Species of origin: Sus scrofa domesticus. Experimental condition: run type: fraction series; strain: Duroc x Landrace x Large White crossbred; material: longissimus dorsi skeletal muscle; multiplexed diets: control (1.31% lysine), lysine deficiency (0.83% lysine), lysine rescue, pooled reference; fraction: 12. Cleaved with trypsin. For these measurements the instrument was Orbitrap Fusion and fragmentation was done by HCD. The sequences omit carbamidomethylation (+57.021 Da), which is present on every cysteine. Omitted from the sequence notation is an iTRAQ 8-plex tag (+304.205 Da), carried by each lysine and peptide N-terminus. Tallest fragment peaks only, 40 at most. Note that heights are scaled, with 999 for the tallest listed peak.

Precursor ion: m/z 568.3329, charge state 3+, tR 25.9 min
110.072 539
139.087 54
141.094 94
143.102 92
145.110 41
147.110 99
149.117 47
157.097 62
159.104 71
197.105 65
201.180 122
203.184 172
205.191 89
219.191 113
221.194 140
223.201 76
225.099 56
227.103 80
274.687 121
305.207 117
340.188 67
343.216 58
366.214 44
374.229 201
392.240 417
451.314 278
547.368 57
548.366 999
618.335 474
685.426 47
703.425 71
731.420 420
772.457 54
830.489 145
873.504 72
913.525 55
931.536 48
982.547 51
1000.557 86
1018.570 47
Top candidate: SPELVTSHPK, very strong
Precursor error: -6.2 ppm; Measured neutral mass: 1701.977 Da; Order not fixed by the main ion series: P2-E3
Peaks accounted for: [(548.366, "y2"), (110.072, "imm H"), (618.335, "b3"), (731.420, "b4"), (392.240, "b1"), (451.314, "y1"), (830.489, "b5"), (274.687, "y2 2+"), (1000.557, "b7-H2O"), (227.103, "int. PE"), (873.504, "y5"), (703.425, "a4"), (343.216, "y3 2+"), (225.099, "int. SH"), (913.525, "b6-H2O"), (772.457, "y4"), (931.536, "b6"), (685.426, "y3"), (1018.570, "b7")]